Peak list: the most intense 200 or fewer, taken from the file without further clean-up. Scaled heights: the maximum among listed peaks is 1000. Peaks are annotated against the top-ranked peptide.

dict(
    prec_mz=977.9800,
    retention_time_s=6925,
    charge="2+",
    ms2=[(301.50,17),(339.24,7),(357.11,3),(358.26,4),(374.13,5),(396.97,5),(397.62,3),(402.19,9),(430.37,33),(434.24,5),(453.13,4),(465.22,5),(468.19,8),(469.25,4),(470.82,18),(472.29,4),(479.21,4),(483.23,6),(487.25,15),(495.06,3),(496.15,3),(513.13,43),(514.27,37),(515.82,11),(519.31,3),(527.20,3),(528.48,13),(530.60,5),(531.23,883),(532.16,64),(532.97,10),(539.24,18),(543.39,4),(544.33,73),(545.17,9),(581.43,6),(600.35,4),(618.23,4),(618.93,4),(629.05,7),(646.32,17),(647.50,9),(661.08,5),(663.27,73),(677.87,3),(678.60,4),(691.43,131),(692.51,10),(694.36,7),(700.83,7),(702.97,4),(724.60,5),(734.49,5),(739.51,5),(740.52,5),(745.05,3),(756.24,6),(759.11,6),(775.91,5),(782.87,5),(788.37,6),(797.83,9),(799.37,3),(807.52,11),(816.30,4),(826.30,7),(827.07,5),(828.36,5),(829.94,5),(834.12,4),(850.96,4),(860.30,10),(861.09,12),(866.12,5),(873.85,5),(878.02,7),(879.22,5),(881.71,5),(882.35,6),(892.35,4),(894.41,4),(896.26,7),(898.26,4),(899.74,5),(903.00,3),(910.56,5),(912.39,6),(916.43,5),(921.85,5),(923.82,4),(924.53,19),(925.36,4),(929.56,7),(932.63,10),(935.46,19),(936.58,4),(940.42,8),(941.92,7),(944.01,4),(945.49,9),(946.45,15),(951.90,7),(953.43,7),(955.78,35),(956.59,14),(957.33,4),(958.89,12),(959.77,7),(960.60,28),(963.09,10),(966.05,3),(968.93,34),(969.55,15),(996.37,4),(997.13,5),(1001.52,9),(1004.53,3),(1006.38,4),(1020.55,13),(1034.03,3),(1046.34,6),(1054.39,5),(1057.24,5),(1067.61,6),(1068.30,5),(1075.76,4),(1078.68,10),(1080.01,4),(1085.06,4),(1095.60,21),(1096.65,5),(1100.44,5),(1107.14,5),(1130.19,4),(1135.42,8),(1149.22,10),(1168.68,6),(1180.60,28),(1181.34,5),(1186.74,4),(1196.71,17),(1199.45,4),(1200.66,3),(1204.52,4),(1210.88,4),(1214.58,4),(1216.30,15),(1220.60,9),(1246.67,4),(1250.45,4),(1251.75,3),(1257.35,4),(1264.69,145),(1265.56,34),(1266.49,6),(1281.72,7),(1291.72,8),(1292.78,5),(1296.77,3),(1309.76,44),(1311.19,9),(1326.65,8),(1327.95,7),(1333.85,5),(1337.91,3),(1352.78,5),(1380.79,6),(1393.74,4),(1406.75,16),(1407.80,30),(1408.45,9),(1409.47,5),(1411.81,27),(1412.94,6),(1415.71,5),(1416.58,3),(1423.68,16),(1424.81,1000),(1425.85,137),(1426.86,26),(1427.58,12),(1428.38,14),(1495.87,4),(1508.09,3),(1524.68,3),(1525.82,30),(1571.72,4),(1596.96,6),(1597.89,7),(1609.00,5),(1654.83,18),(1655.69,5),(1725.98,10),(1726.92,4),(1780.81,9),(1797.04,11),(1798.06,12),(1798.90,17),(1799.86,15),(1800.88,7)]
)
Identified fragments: [(430.37, "b2"), (531.23, "y5"), (532.16, "y5 13C"), (544.33, "b3"), (545.17, "b3 13C"), (691.43, "b4"), (692.51, "b4 13C"), (968.93, "p-H2O^2+"), (1095.60, "b7"), (1096.65, "b7 13C"), (1264.69, "y11"), (1265.56, "y11 13C"), (1309.76, "b9"), (1407.80, "b10-NH3"), (1411.81, "y12"), (1412.94, "y12 13C"), (1424.81, "b10"), (1425.85, "b10 13C"), (1525.82, "y13")]
Interpretation: (tmt)-AENFPFC(cam)TIDPSTAR
Confidence: 99%
Not ruled out: -
Modified residues: a TMT 6/10/11-plex tag on the N-terminus and carbamidomethylation on C7
Formula: C83[13C]4H132N21[15N]O27S
Calculated mass: 1953.9458 Da
Precursor mass error: -0.2 ppm
Matched intensity: 65%
Bonds covered: 6 of 14
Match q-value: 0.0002
Protein: Obg-like ATPase 1 (PAPYR_10130, A0ABQ8U9G6)
Species: Paratrimastix pyriformis
Neutral mass: 1953.945 Da

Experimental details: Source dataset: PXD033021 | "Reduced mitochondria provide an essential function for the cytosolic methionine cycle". The sample was obtained from Paratrimastix pyriformis. Experimental condition: material: cells; tmt channels: differential centrifugation subcellular fractions (LOPIT). The protease used was trypsin. Precursors were fragmented using CID; instrument: Orbitrap Fusion. Low-resolution MS/MS; allow 0.5 m/z on fragment masses.